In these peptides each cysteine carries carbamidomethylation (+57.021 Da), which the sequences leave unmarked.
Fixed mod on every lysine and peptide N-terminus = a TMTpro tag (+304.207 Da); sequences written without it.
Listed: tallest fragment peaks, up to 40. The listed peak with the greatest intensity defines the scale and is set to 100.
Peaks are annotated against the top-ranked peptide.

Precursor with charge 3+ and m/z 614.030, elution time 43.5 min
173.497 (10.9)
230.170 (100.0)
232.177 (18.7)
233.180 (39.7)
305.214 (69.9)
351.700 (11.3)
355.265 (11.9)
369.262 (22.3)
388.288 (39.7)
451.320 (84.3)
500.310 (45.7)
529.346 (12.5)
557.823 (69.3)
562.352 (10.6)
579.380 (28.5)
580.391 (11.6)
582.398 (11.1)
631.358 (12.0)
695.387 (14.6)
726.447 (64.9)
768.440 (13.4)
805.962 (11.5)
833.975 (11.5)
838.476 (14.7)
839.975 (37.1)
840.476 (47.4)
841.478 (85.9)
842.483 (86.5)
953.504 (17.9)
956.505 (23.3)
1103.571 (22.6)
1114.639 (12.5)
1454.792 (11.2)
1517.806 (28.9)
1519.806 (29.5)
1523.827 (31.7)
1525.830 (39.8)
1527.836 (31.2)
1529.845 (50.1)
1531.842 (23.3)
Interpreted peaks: y1 = 451.32, y2 = 579.38, y3 = 726.45, y4 = 841.48, y5 = 956.51, y6 = 1103.57, b1(2+) = 369.26, b3(2+) = 500.31, b4 = 1114.64, b4(2+) = 557.82, b5(2+) = 631.36, b6(2+) = 695.39, y2-17 = 562.35, intact tag = 305.21, y4 13C = 842.48
Match: KFDDFQK
P(correct): 0.99
Other candidates: none close
Modifications: only the fixed ones | Calculated mass: 1839.0712 Da | Explained intensity: 49% | Backbone bonds with an ion: 6 of 6 | Order taken from the database: none

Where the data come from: The specimen is from Rattus norvegicus. Conditions of this sample: material: whole brain. Protein cleavage by trypsin. Fragmentation: HCD; instrument: Orbitrap Fusion.